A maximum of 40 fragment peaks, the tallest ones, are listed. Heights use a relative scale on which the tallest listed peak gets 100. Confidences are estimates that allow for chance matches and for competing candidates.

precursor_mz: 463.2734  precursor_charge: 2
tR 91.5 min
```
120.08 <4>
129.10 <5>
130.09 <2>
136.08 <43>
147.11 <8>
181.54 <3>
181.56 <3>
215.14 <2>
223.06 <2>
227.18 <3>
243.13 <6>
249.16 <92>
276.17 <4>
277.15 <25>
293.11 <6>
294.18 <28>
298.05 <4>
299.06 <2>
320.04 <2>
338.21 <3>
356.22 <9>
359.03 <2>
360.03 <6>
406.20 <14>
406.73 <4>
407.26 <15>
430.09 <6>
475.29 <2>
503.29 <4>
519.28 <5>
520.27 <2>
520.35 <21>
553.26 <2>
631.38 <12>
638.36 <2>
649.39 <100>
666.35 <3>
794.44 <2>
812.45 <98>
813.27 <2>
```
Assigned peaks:
| m/z | ion |
|---|---|
| 147.11 | y1 +K |
| 294.18 | y2 +F |
| 407.26 | y3 +L |
| 520.35 | y4 +L |
| 649.39 | y5 +E |
| 812.45 | y6 +Y |
| 406.73 | y6²⁺ |
| 277.15 | b2 +IY |
| 406.20 | b3 +E |
| 519.28 | b4 +L |
| 129.10 | y1-H2O |
| 130.09 | y1-NH3 |
| 276.17 | y2-H2O |
| 631.38 | y5-H2O |
| 794.44 | y6-H2O |
| 249.16 | a2 |
| 215.14 | internal EL-CO |
| 227.18 | internal LL |
| 243.13 | internal EL |
| 293.11 | internal YE |
| 338.21 | internal ELL-H2O |
| 356.22 | internal ELL |
| 503.29 | internal ELLF |
| 120.08 | imm(F) |
| 136.08 | imm(Y) |
Putative IDs:
- IYELLFK | 99%
Modified residues: none
Precursor mass error: +0.2 ppm
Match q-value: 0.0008
Precursor neutral mass: 924.532 Da
Cleavage: one end was not made by the enzyme

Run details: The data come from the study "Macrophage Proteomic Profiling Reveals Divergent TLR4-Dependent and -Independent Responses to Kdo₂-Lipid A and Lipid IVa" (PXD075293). The sample under study is from Mus musculus. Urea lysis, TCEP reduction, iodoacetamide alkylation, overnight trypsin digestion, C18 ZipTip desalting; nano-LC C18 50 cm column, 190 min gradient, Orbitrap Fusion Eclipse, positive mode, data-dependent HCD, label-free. The protease here was trypsin. Acquired with HCD fragmentation.